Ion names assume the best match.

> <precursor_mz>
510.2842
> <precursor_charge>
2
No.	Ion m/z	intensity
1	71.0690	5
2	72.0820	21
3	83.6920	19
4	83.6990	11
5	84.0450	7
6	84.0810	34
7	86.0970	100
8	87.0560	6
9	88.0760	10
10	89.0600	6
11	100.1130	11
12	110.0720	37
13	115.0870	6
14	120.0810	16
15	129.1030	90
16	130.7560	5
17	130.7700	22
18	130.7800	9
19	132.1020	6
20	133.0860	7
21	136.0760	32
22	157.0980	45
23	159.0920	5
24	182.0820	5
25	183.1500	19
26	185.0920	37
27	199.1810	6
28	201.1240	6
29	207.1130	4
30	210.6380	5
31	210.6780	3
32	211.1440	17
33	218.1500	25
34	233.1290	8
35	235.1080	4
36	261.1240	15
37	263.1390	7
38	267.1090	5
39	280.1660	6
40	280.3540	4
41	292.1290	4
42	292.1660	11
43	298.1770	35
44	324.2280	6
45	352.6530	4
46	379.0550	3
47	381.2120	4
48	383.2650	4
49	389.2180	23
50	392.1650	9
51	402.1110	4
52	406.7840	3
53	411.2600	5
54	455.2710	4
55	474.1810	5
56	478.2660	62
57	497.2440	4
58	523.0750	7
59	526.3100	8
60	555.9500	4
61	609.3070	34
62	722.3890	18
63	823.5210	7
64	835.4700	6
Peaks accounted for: 86.0970 -> Imm-L/I; 478.2660 -> y4; 157.0980 -> a2; 185.0920 -> b2; 298.1770 -> b3; 84.0810 -> Imm-K-NH3; 609.3070 -> y5; 136.0760 -> Imm-Y; 218.1500 -> y2; 389.2180 -> int PYK; 183.1500 -> int PI-CO; 722.3890 -> y6; 211.1440 -> int PI; 261.1240 -> int PY; 292.1660 -> int YK; 392.1650 -> int MPY; 233.1290 -> int PY-CO; 324.2280 -> int PII; 280.1660 -> b3-H2O; 835.4700 -> y7; 201.1240 -> y2-NH3; 411.2600 -> b4; 383.2650 -> a4; 381.2120 -> y3; 455.2710 -> int PIIM
Match: SPIIMPYKA (confidence 99%)
Calculated monoisotopic mass: 1018.5521 Da; Matched intensity: 59%; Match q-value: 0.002; Organism: Homo sapiens; Precursor neutral mass: 1018.554 Da; Order taken from the database: S1-P2, K8-A9

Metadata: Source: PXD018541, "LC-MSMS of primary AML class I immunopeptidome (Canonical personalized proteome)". Species sampled: Homo sapiens. Sample details: material: leukemic blasts; clinical group: acute myeloid leukemia; extract: MHC class I peptides. Keep in mind that nobody digested this sample with a protease before measuring it. Instrument: Q Exactive HF.